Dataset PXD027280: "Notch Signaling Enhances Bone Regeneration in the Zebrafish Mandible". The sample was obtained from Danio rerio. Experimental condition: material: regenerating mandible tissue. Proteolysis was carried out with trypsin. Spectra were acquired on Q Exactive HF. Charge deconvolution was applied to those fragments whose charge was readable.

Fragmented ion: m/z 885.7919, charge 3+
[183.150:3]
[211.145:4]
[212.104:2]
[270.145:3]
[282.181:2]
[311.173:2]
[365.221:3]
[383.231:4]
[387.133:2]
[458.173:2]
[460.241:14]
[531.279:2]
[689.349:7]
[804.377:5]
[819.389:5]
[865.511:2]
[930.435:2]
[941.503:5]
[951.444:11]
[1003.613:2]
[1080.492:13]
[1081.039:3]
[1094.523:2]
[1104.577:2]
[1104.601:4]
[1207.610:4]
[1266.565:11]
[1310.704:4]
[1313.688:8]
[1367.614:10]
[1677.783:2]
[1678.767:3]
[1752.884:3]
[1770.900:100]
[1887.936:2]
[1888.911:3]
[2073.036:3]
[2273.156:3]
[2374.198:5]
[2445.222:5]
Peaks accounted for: 460.24 -> y4; 531.28 -> y5; 689.35 -> y7; 804.38 -> y8; 951.44 -> y9; 1080.49 -> y10; 1266.57 -> y11; 1367.61 -> y12; 1677.78 -> y15; 1887.94 -> y17; 2073.04 -> y19; 2273.16 -> y21; 2374.20 -> y22; 2445.22 -> y23; 211.15 -> b2; 282.18 -> b3; 383.23 -> b4; 865.51 -> b9; 365.22 -> b4-H2O; 183.15 -> a2; 212.10 -> int. PN; 270.15 -> int. PAT; 311.17 -> int. PNV
Candidates:
1. IPATISGKPLPNVTWEFDGTAPSEK | 99%
Mods: none
Precursor mass error: -2.0 ppm
Share of listed intensity explained: 43%
Bonds covered: 15 of 24
Species: Danio rerio
Measured neutral mass: 2654.354 Da